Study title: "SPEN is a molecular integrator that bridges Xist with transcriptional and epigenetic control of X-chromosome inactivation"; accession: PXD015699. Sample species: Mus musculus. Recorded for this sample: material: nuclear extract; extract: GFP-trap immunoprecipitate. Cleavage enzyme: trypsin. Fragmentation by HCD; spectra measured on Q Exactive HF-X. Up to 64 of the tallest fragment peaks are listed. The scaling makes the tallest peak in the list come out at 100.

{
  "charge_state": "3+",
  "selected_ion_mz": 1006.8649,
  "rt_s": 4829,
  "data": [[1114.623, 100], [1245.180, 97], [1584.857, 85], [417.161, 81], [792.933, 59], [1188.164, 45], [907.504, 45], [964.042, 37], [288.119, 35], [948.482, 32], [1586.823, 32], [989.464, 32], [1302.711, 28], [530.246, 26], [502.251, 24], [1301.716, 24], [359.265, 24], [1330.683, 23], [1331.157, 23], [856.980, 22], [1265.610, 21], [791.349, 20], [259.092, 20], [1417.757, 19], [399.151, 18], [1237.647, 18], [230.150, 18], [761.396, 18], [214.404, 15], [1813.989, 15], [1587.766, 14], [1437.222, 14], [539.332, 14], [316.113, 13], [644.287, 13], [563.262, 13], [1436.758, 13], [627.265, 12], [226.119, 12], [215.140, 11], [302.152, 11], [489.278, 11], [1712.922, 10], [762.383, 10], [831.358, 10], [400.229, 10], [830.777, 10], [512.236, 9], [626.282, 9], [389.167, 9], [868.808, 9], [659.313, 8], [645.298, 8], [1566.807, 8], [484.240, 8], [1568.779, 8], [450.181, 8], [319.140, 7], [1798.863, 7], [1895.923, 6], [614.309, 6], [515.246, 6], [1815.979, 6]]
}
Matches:
1. TGEEINFGMLITKPASEGATLRVEDLVK - probable
Chemical formula: C132H220N34O44S | Mass error: -0.5 ppm | Intensity explained: 68% | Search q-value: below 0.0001 | Observed mass: 3017.573 Da | Order not fixed by the main ion series: T1-E3, G8-L10, P14-D25, L26-V27
Peak assignments: 215.140 -> internal IT, 230.150 -> internal TK, 259.092 -> internal EE, 288.119 -> b3, 302.152 -> internal GML, 316.113 -> internal GEE, 319.140 -> internal NFG, 359.265 -> y3, 389.167 -> a4, 399.151 -> b4-H2O, 417.161 -> b4, 450.181 -> internal NFGM, 502.251 -> a5, 512.236 -> b5-H2O, 530.246 -> b5, 626.282 -> b6-H2O, 627.265 -> b6-NH3, 644.287 -> b6, 791.349 -> b7, 792.933 -> y15^2, 831.358 -> b8-NH3, 856.980 -> y16^2, 907.504 -> y17^2, 964.042 -> y18^2, 1114.623 -> y21^2, 1188.164 -> y22^2, 1245.180 -> y23^2, 1301.716 -> y24^2, 1330.683 -> b25^2, 1436.758 -> b27^2, 1584.857 -> y15, 1813.989 -> y17